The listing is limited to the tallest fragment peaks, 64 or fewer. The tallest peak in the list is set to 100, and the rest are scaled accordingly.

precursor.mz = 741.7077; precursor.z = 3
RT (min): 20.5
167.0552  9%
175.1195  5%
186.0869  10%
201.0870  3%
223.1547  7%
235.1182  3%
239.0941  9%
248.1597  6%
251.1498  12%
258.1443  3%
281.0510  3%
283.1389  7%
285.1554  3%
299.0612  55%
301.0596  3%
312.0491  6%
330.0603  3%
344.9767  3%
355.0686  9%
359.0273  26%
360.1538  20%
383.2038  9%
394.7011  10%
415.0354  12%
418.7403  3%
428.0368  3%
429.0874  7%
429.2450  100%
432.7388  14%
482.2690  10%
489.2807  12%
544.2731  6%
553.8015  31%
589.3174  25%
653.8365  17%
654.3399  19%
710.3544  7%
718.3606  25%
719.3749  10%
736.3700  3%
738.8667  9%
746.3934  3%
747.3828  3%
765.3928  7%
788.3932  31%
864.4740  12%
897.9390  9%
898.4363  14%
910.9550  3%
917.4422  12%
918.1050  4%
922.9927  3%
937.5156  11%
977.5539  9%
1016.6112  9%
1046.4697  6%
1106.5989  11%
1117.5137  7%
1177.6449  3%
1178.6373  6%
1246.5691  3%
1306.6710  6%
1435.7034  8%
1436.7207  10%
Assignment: HLQRTEVLEAEEPFDPGQK
Confidence: very strong
Mods: none
Calculated mass: 2222.0968 Da
Share of listed intensity explained: 65%
Cleavages seen: 10 of 18
Protein match: Adenylosuccinate lyase (CCNA_02572, A0A0H3CCG5)
Measured neutral mass: 2222.101 Da
Matched peaks: y(4) = 429.2450, y(5) = 544.2731, y(7) = 788.3932, y(7)++ = 394.7011, y(8) = 917.4422, y(9) = 1046.4697, y(10) = 1117.5137, y(11) = 1246.5691, b(2) = 251.1498, b(6) = 765.3928, b(6)++ = 383.2038, b(7) = 864.4740, b(7)++ = 432.7388, b(8) = 977.5539, b(8)++ = 489.2807, b(9) = 1106.5989, b(9)++ = 553.8015, b(10) = 1177.6449, b(10)++ = 589.3174, b(11) = 1306.6710, b(11)++ = 653.8365, b(12) = 1435.7034, b(12)++ = 718.3606, b(15)++ = 897.9390, y(2)-NH3 = 258.1443, b(6)-H2O = 747.3828, a(2) = 223.1547, internal-GQ = 186.0869, internal-EA = 201.0870, internal-PGQ = 283.1389, internal-PFD = 360.1538, b(11)++ 13C = 654.3399, b(15)++ 13C = 898.4363

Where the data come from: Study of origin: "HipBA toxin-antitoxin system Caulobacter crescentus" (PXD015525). Sample species: Caulobacter vibrioides NA1000. Sample conditions: strain: NA1000; material: cells; genotype: wild type; time: exponential phase; medium: PYE; extract: SCX fraction, IMAC phosphopeptide enrichment. Digestion was done with trypsin. The spectra come from Q Exactive, and fragmentation was by HCD.